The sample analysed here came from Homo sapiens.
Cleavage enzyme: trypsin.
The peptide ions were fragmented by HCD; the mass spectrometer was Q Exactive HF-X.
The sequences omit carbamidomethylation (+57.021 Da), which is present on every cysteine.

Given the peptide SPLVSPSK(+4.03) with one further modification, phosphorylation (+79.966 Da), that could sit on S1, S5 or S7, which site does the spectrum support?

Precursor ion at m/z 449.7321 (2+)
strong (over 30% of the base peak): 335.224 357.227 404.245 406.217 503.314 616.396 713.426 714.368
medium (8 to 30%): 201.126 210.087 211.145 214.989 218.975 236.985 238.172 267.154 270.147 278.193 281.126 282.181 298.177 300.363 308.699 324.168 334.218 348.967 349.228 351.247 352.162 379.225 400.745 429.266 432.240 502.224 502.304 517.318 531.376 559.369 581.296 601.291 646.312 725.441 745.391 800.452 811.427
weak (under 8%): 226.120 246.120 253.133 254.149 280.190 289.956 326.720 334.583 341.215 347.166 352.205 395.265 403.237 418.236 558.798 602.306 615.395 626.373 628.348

S5 fits y2 at 238.172 and y3 at 335.224; the alternative, S7, fails to. With the modification on S5 there is a fit to b3 at 298.177, y7(2+) at 406.217 and y6 at 714.368; with it on S1 there is not. Site assignment: S5 (SPLVS(+79.97)PSK(+4.03)).

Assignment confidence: 0.98
Fragment matches: y2 (238.172) | y3 (335.224) | y4 (502.224) | y5 (601.291) | y6 (714.368) | y7 (811.427) | y7(2+) (406.217) | b3 (298.177) | y4-H3PO4 (404.245) | y5-H3PO4 (503.314) | y6-H3PO4 (616.396) | y6-H3PO4(2+) (308.699) | y7-H3PO4(2+) (357.227) | prec-H3PO4(2+) (400.745) | internal-PL (211.145)